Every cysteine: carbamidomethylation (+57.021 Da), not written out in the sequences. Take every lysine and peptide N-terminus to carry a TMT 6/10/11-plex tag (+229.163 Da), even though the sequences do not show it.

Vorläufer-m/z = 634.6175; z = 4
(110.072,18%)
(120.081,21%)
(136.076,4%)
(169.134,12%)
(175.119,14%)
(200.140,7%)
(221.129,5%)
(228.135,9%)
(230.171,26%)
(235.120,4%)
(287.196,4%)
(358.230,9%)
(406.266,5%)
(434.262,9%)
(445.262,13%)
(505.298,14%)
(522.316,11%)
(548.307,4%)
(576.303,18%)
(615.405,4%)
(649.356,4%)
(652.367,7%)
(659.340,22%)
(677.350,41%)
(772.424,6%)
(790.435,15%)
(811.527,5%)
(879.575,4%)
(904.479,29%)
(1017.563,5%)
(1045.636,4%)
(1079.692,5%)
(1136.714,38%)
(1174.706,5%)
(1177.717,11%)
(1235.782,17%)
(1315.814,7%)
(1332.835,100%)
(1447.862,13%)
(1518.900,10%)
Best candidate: QSMTLNLADPVGSLKPHLR, probability 0.99
Mods: only the fixed ones
Monoisotopic mass: 2534.4409 Da
Cleavages seen: 15 of 18
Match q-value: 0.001
Protein's organism: Homo sapiens
Measured neutral mass: 2534.441 Da
Order not shown by the fragments: S13-L14, P16-L18
Annotation:
mz,ion
175.119,y1
522.316,y4
879.575,y5
1079.692,y7
1136.714,y8
1235.782,y9
1332.835,y10
1447.862,y11
1518.900,y12
358.230,b1
445.262,b2
576.303,b3
677.350,b4
790.435,b5
904.479,b6
1017.563,b7
1315.814,y10-17
659.340,b4-18
772.424,b5-18
548.307,a3
649.356,a4
200.140,int LN-28
228.135,int LN
235.120,int PH
615.405,int GSLK
811.527,int PVGSLK
110.072,Imm-H
230.171,tag ion

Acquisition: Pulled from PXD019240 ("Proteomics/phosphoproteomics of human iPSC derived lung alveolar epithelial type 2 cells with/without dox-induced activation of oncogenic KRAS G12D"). In terms of species, the sample is from Homo sapiens. Sample conditions: strain: iPSC line with NKX2-1 GFP and SFTPC tdTomato reporters; material: iPSC-derived alveolar epithelial type 2 cells; genotype: doxycycline-inducible KRAS G12D in AAVS1; extract: whole proteome; tmt mix: doxycycline vs vehicle. The digest was prepared with trypsin. Data were collected on Q Exactive HF-X. Fragments with a clear isotope pattern were recalculated as singly charged ions.